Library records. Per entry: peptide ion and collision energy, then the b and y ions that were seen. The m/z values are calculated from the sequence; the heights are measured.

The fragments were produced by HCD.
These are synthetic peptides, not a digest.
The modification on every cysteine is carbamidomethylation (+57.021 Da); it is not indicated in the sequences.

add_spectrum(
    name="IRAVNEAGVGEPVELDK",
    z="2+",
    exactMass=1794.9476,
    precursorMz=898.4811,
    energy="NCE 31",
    mz_values=[147.113, 262.140, 270.192, 341.230, 375.224, 440.298, 455.759, 484.270, 504.266, 548.791, 597.317, 603.335, 646.852, 683.383, 700.388, 711.373, 754.421, 811.442, 825.428, 829.430, 886.452, 910.510, 967.532, 985.520, 1042.542, 1096.575, 1113.579, 1193.627, 1292.696, 1356.664, 1421.738, 1526.770, 1534.822, 1649.849],
    intensity_values=[2957, 4697, 369, 344, 3704, 254, 322, 252, 3105, 649, 745, 378, 141, 1647, 4675, 247, 1115, 1620, 346, 202, 1149, 2668, 1289, 396, 482, 10000, 341, 217, 1581, 230, 3096, 168, 830, 1333],
    ann=["y1", "y2", "b2", "b3", "y3", "b4", "b9++", "b10++", "y4", "b11++", "b12++", "y5", "b13++", "b6", "y6", "b14++", "b7", "b8", "b16++", "y7", "y8", "b9", "b10", "y9", "y10", "b11", "y11", "b12", "b13", "y13", "b14", "y15", "b15", "b16"]
)

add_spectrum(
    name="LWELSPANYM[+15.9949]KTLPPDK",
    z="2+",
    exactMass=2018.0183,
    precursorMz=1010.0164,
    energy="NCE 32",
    mz_values=[147.113, 262.140, 300.171, 359.193, 429.213, 456.245, 542.297, 569.329, 629.329, 670.377, 695.855, 739.371, 795.913, 798.472, 860.435, 945.507, 1074.526, 1108.571, 1222.614, 1293.651, 1390.703, 1450.703, 1477.736, 1563.788],
    intensity_values=[415, 329, 5337, 1921, 4478, 10000, 489, 649, 651, 326, 1449, 719, 223, 329, 235, 239, 127, 264, 336, 156, 1874, 238, 853, 538],
    ann=["y1", "y2", "b2", "y3", "b3", "y4", "b4", "y5", "b5", "y6", "y12++", "y13++", "y14++", "y7", "y15++", "y8", "b9", "y9", "y10", "y11", "y12", "b12", "y13", "b13"]
)

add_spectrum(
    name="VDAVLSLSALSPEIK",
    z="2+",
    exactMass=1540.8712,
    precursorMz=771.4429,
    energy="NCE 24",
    mz_values=[147.113, 215.103, 260.197, 286.140, 385.208, 486.292, 498.292, 573.324, 585.324, 686.408, 698.408, 757.445, 844.477, 856.477, 957.562, 969.562, 1044.594, 1157.678],
    intensity_values=[1821, 1121, 1519, 7212, 4597, 6729, 2656, 5947, 1460, 3542, 1268, 4492, 8721, 799, 2944, 798, 10000, 6768],
    ann=["y1", "b2", "y2", "b3", "b4", "y4", "b5", "y5", "b6", "y6", "b7", "y7", "y8", "b9", "y9", "b10", "y10", "y11"]
)

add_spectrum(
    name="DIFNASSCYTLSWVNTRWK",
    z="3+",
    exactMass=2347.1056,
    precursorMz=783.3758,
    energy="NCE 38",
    mz_values=[147.113, 229.118, 333.192, 590.341, 704.384, 727.383, 803.452, 894.430, 989.532, 1076.564, 1189.648, 1290.695, 1453.759],
    intensity_values=[3872, 4517, 1531, 1661, 4912, 1346, 4382, 1112, 5195, 10000, 4229, 5439, 2827],
    ann=["y1", "b2", "y2", "y4", "y5", "y11++", "y6", "y14++", "y7", "y8", "y9", "y10", "y11"]
)

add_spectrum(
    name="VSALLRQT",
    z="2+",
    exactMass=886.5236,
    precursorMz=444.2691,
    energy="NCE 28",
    mz_values=[120.066, 187.108, 248.124, 258.145, 315.700, 351.219, 371.229, 404.225, 517.309, 630.393, 640.414, 701.430, 768.473, 788.462],
    intensity_values=[201, 2244, 226, 487, 252, 50, 134, 1439, 4988, 5122, 302, 7471, 134, 10000],
    ann=["y1", "b2", "y2", "b3", "y5++", "y6++", "b4", "y3", "y4", "y5", "b6", "y6", "b7", "y7"]
)

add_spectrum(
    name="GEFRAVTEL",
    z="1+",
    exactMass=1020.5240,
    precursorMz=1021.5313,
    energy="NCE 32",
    mz_values=[187.071, 261.145, 334.140, 362.192, 490.241, 561.278, 660.346, 688.399, 761.394, 835.467, 890.437],
    intensity_values=[368, 144, 513, 324, 2737, 823, 553, 496, 681, 10000, 2808],
    ann=["b2", "y2", "b3", "y3", "b4", "b5", "b6", "y6", "b7", "y7", "b8"]
)

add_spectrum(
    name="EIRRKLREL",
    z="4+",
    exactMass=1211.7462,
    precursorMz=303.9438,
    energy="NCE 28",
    mz_values=[132.102, 278.172, 318.210, 324.214, 342.219, 361.224, 361.908, 398.761, 399.235, 407.767, 417.246, 530.330],
    intensity_values=[765, 637, 6108, 6641, 251, 10000, 3630, 268, 337, 287, 1160, 663],
    ann=["y1", "b4++", "b7+++", "y7+++", "b5++", "b8+++", "y8+++", "b6++", "b3", "y6++", "y3", "y4"]
)

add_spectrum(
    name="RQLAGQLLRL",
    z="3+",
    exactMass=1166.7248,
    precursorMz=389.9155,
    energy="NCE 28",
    mz_values=[132.102, 235.148, 257.689, 263.658, 285.167, 288.203, 398.251, 401.287, 469.288, 514.371, 526.310, 642.430, 654.368, 699.451, 770.488],
    intensity_values=[3718, 665, 457, 483, 7041, 4844, 9009, 9648, 5718, 10000, 5259, 1588, 5029, 4651, 576],
    ann=["y1", "b4++", "y4++", "b5++", "b2", "y2", "b3", "y3", "b4", "y4", "b5", "y5", "b6", "y6", "y7"]
)

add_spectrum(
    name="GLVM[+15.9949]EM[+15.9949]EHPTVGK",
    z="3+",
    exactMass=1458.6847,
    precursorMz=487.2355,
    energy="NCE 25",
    mz_values=[147.113, 171.113, 204.134, 270.181, 303.203, 417.217, 457.724, 501.303, 522.245, 595.763, 645.297, 1043.483],
    intensity_values=[1273, 3313, 1024, 991, 260, 410, 367, 1337, 1620, 8364, 10000, 374],
    ann=["y1", "b2", "y2", "b3", "y3", "b4", "y8++", "y5", "y9++", "y10++", "y11++", "y9"]
)

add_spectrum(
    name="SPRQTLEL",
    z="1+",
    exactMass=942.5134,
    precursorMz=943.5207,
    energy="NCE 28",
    mz_values=[341.193, 469.252, 570.299, 603.335, 683.383, 759.436, 812.426],
    intensity_values=[5205, 1445, 1186, 956, 1378, 6108, 10000],
    ann=["b3", "b4", "b5", "y5", "b6", "y6", "b7"]
)